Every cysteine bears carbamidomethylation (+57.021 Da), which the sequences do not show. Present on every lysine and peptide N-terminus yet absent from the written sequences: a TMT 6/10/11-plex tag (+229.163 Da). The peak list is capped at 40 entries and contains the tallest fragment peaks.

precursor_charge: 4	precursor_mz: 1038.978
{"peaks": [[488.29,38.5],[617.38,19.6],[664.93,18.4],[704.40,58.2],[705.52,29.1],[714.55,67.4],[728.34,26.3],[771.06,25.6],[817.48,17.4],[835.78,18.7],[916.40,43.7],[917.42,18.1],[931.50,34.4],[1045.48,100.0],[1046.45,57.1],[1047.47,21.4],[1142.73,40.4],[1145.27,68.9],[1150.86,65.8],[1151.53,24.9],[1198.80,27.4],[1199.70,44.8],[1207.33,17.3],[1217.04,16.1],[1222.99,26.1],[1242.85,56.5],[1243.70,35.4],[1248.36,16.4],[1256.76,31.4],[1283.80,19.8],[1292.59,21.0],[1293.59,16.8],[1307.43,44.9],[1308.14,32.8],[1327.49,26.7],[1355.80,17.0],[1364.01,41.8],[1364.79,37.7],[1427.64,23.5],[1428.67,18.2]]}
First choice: DNGPDGMEPEGVIESNWNEIVDSFDDMNLSESLLR (probable, 90%)
Modifications: only the fixed ones | Calculated mass: 4151.8779 Da | Matched intensity: 60% | Bonds covered: 16 of 34 | Order not shown by the fragments: D1-D5, G6-M7, P9-G11, S15-E19, D22-F24, D25-M27, S32-R35
Fragment matches: 488.29: y(4), 617.38: y(5), 664.93: b(11)^2, 704.40: y(6), 705.52: y(6) M+1, 728.34: b(5), 771.06: b(13)^2, 817.48: y(7), 916.40: b(7), 917.42: b(7) M+1, 931.50: y(8), 1045.48: b(8), 1046.45: b(8) M+1, 1150.86: b(19)^2, 1207.33: b(20)^2, 1242.85: y(21)^2, 1256.76: b(21)^2, 1292.59: y(11), 1293.59: y(11) M+1, 1307.43: y(22)^2, 1364.01: y(23)^2, 1427.64: b(12), 1428.67: b(12) M+1

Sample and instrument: Organism of origin: Homo sapiens. Cleaved with trypsin. Peptides were fragmented with CID and the spectra were recorded on Orbitrap Fusion Lumos. Expect fragment mass errors of up to 0.5 m/z.